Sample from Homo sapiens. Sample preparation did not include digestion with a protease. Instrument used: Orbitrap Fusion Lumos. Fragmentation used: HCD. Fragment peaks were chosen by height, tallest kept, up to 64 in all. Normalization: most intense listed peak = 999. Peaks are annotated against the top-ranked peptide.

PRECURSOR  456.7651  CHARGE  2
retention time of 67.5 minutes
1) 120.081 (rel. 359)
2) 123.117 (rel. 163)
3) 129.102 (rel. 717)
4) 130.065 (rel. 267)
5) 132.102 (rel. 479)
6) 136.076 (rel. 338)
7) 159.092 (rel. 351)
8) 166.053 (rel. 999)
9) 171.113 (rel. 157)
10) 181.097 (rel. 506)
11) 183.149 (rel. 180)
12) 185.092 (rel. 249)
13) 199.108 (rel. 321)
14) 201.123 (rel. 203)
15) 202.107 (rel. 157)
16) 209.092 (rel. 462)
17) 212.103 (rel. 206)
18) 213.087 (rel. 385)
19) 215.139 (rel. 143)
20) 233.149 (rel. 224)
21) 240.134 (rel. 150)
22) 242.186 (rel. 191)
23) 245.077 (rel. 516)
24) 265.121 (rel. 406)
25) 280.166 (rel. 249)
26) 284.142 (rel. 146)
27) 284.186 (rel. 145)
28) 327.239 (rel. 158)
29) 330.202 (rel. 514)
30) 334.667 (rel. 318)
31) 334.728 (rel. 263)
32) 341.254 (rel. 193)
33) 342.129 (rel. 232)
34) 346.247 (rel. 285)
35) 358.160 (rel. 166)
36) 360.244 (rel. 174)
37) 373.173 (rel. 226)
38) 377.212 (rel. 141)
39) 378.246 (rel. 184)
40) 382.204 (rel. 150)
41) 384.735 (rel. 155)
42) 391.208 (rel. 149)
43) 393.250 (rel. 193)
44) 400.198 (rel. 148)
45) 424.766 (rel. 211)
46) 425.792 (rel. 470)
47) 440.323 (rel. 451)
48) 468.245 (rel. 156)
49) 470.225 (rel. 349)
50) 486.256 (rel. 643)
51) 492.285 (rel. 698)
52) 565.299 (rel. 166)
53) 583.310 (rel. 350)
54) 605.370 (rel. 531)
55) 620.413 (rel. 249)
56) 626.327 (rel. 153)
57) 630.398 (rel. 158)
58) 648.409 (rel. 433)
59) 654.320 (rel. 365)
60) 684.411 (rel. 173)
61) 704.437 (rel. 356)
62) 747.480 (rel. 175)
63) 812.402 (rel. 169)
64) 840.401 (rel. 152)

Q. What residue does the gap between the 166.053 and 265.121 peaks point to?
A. It works out to 99.068, which fits valine (V) (residue mass 99.068).

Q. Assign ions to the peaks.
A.
166.053 → y1
265.121 → y2
492.285 → y4
605.370 → y5
704.437 → y6
209.092 → b2
648.409 → b6
747.480 → b7
201.123 → y2-CH4SO
630.398 → b6-H2O
181.097 → a2
280.166 → a3
620.413 → a6
424.766 → p-CH4SO²⁺
327.239 → internal KVV
341.254 → internal VLK
440.323 → internal VLKV

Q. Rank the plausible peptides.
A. [-17.0265]-QPVLKVVM[+15.9949] (near certain)